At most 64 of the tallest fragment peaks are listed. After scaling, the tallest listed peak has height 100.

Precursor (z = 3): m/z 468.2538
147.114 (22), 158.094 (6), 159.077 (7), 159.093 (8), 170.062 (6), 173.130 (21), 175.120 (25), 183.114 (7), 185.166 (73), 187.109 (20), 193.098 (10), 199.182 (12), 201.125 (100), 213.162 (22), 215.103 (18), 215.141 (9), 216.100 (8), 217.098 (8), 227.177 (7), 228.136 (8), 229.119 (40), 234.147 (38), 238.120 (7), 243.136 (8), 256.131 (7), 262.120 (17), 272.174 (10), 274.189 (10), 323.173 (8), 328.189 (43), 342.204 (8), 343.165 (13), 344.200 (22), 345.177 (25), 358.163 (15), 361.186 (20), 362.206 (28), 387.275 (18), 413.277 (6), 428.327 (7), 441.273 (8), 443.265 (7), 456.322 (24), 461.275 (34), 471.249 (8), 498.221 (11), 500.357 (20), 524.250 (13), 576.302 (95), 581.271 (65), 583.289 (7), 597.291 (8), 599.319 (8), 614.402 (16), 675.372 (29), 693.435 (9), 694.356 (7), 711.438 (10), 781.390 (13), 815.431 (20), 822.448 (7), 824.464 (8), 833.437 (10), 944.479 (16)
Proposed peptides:
1) VIDLEGTVDVQSK - 99%
Chemical formula: C60H103N15O23 | Calculated mass: 1401.7351 Da | Mass error: +3.2 ppm | Bonds covered: 10 of 12 | Order not fixed by the main ion series: V1-I2, G6-T7
Peak identities:
* 147.114 = y(1)
* 159.077 = int(GT)
* 173.130 = int(TV-CO)
* 183.114 = int(TV-H2O)
* 185.166 = a(2)
* 187.109 = int(VD-CO)
* 201.125 = int(TV)
* 213.162 = b(2)
* 215.103 = int(VD)
* 215.141 = int(LE-CO)
* 216.100 = int(QS)
* 228.136 = int(VQ)
* 229.119 = int(ID)
* 234.147 = y(2)
* 243.136 = int(LE)
* 328.189 = b(3)
* 342.204 = int(IDL)
* 343.165 = int(DVQ)
* 345.177 = y(3)-NH3
* 358.163 = int(DLE)
* 362.206 = y(3)
* 413.277 = a(4)
* 441.273 = b(4)
* 443.265 = y(4)-H2O
* 461.275 = y(4)
* 471.249 = int(IDLE)
* 576.302 = y(5)
* 675.372 = y(6)
* 815.431 = y(8)-H2O
* 833.437 = y(8)
* 944.479 = y(9)-H2O

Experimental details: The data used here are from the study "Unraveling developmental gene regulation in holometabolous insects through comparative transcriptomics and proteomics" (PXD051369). The sample was taken from Bombyx mori. Sample details: material: whole animal; time: egg, freshly laid (white); stage: egg. The peptides result from digestion with trypsin. Recorded with HCD fragmentation (instrument: Orbitrap Exploris 480).